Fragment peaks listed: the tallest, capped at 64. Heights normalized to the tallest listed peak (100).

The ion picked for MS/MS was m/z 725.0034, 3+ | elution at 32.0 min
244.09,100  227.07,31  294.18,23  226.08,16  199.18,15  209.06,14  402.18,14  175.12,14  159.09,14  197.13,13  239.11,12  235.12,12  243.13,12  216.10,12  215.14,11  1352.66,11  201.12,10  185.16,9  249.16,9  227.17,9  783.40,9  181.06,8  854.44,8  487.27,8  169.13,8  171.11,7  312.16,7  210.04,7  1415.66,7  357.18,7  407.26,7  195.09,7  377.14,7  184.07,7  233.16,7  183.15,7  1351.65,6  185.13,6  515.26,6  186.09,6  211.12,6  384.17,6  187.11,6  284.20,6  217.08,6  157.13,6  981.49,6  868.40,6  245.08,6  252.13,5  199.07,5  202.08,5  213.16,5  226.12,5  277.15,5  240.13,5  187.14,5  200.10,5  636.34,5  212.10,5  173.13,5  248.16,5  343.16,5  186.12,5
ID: DQIYTHPTM(+15.99)SEAFNDLFK (prob. 55%); else DQIYTHPTMSESFNDLFK (prob. 35%)
Measured neutral mass: 2171.988 Da
Interpreted peaks (best match):
mz,ion
216.10,a2
226.08,b2-18
227.07,b2-17
244.09,b2
277.15,y2-17
294.18,y2
343.16,int NDL
357.18,b3
377.14,int FND
384.17,int YTH-18
402.18,int YTH
407.26,y3
515.26,int IYTH
636.34,y5
783.40,y6
854.44,y7
1351.65,y12-64
1415.66,y12

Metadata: Cleavage enzyme: trypsin. Peptides were fragmented with HCD and the spectra were recorded on Q Exactive.